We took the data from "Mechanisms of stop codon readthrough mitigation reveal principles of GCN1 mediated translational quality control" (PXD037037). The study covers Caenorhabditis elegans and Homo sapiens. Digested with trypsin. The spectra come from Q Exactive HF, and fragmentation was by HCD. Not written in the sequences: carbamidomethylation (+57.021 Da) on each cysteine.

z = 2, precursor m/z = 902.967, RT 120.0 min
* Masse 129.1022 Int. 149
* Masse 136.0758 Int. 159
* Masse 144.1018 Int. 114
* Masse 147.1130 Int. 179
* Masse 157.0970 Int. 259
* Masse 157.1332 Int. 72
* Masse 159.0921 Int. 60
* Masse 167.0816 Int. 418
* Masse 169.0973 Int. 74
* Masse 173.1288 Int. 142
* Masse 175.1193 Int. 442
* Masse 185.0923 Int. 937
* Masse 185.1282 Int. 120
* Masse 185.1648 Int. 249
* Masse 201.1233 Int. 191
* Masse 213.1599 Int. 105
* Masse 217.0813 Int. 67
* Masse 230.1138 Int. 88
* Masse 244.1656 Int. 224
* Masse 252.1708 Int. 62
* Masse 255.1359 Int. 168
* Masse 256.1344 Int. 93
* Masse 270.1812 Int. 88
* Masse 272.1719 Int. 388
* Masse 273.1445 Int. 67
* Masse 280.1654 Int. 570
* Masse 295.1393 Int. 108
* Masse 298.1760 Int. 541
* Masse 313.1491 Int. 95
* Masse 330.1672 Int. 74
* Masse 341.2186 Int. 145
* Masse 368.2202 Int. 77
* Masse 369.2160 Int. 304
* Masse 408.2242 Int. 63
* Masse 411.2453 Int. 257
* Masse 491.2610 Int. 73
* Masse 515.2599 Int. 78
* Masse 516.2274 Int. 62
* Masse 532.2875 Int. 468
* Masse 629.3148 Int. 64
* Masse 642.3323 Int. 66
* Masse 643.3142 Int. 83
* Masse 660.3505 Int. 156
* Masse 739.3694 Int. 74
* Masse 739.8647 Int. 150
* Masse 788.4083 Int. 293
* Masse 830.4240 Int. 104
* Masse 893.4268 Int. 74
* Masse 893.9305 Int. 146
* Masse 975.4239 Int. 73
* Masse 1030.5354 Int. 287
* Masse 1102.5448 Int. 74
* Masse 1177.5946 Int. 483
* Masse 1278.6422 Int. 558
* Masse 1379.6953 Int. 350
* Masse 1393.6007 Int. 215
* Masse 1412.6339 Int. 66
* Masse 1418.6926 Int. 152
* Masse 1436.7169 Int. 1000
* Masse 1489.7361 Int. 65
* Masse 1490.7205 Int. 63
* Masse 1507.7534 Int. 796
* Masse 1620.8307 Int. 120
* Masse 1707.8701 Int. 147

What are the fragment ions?
y12	1436.7169
b2	185.0923
y13	1507.7534
b3-18	280.1654
y10	1278.6422
b3	298.1760
y9	1177.5946
y4	532.2875
y1	175.1193
b2-18	167.0816
y2	272.1719
y11	1379.6953
b4	369.2160
y6	788.4083
y8	1030.5354
a2	157.0970
int(SI)	201.1233
Imm-Y	136.0758
y5	660.3505
y12-18	1418.6926
y15	1707.8701
a4	341.2186
int(SI-28)	173.1288
y14	1620.8307
int(IA)	185.1282
int(AGT)	230.1138
a3	270.1812
y5-17	643.3142
y4-17	515.2599
int(IA-28)	157.1332
y13-18	1489.7361
y13-17	1490.7205
b5-18	408.2242

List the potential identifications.
1. PSIAGTTFEIQQPYPR (prob. 0.99)

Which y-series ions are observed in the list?
y1, y2, y4, y5, y6, y8, y9, y10, y11, y12, y13, y14 and y15.

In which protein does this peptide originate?
UBX domain-containing protein 4 (ubxn-4, P34631, Caenorhabditis elegans), residues 316 to 331.

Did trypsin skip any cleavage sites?
No site was missed.